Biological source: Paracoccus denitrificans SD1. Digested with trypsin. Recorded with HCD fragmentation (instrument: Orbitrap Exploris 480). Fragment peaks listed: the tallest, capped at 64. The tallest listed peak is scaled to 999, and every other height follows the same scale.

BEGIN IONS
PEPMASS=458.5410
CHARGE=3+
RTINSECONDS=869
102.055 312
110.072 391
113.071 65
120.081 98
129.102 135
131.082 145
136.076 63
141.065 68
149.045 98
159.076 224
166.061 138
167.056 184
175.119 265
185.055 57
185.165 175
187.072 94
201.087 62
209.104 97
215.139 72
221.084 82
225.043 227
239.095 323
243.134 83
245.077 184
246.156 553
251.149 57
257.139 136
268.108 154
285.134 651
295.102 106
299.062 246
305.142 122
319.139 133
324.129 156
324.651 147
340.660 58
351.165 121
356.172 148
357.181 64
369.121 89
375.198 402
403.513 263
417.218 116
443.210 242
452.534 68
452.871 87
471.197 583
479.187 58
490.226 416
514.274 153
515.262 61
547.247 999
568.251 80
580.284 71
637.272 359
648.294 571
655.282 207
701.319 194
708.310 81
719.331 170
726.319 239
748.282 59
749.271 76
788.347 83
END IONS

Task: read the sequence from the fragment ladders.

Converting the precursor at m/z 458.5410 (3+) to neutral mass gives 1372.601 Da.

y series read C-terminus first; origin at water plus a proton (19.018):
y1 175.119: +156.101 = R
y2 246.156: +71.037 = A
y3 375.198: +129.042 = E
y4 490.226: +115.028 = D
y5 547.247: +57.021 = G
y6 648.294: +101.047 = T
y7 719.331: +71.037 = A
Interval from the last y ion to the full peptide (MH+): 654.28 = unidentified residues

b ladder from the N-terminus, baseline proton = 1.007:
b2 285.134: +284.127 = a mass that would fit F + H
b3 356.172: +71.038 = A
b4 471.197: +115.025 = D
b5 568.251: +97.054 = P
b6 655.282: +87.031 = S
b7 726.319: +71.037 = A

What the steps support is (284.127 Da)ADPSATGDEAR; they leave the rest open.

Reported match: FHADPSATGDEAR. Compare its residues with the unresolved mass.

284.127 Da is FH, whose residues add up to 284.127.
The whole peptide comes to 1372.601 Da, against 1372.601 measured.

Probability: 99%
Peak labels:
547.247  y5
285.134  b2
471.197  b4
648.294  y6
246.156  y2
490.226  y4
375.198  y3
110.072  immonium H
637.272  b6-H2O
102.055  immonium E
175.119  y1
443.210  y9-H2O++
726.319  b7
159.076  internal SA
655.282  b6
701.319  y7-H2O
245.077  internal DE
719.331  y7
324.129  internal HAD
356.172  b3
324.651  y6++
131.082  internal SA-CO
257.139  a2
319.139  b6-H2O++
351.165  y7-H2O++
120.081  immonium F
209.104  internal HA
187.072  internal AD
452.871  p-H2O+++ isotope
788.347  y8-H2O
708.310  b7-H2O
568.251  b5
141.065  internal SA-H2O
452.534  p-H2O+++
201.087  internal EA